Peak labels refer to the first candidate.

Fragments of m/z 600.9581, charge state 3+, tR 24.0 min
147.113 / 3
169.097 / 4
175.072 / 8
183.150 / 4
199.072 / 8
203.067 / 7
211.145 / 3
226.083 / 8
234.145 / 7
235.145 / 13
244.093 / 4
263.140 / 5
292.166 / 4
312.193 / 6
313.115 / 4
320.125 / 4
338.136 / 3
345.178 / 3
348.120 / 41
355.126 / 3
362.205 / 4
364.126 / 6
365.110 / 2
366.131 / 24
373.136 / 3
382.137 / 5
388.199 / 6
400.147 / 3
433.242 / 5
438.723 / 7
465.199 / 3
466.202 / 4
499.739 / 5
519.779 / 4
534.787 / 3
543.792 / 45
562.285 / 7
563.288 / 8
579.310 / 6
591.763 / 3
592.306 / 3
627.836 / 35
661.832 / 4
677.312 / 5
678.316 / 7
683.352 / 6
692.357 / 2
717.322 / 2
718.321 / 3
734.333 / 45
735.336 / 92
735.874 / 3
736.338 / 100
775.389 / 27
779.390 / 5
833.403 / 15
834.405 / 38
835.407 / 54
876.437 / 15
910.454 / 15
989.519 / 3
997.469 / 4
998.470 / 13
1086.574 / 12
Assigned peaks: {"775.389": "y6", "388.199": "y6 2+", "876.437": "y7", "438.723": "y7 2+", "989.519": "y8", "1086.574": "y9", "543.792": "y9 2+", "579.310": "y10 2+", "627.836": "y11 2+", "692.357": "y12 2+", "735.874": "y13 2+", "779.390": "y14 2+", "244.093": "b2", "534.787": "y9-H2O 2+", "683.352": "y12-H2O 2+", "226.083": "b2-H2O", "313.115": "b3-H2O", "400.147": "b4-H2O", "312.193": "PIT internal"}
Assignment: ENSSEPAPITPTC[Carbamidomethyl]NKR (confidence 0.99)
Mods: carbamidomethylation on C13 | Theoretical neutral mass: 1799.8472 Da | Error: +2.9 ppm | Matched intensity: 25% | Bonds covered: 9 of 15 | Observed mass: 1799.852 Da | Order not fixed by the main ion series: E1-N2, P11-R16

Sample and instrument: Sample source (organism): Cricetulus griseus. Experimental condition: strain: CHO-K1GS (non-antibody producing); material: cell pellet; medium: CD FortiCHO with 4 mM L-glutamine; treatment: cycloheximide before harvest; dose: 100 µg/ml for 5 min; time: 96 h (exponential phase). Protease for the digest: trypsin. Acquired on Orbitrap Eclipse with HCD.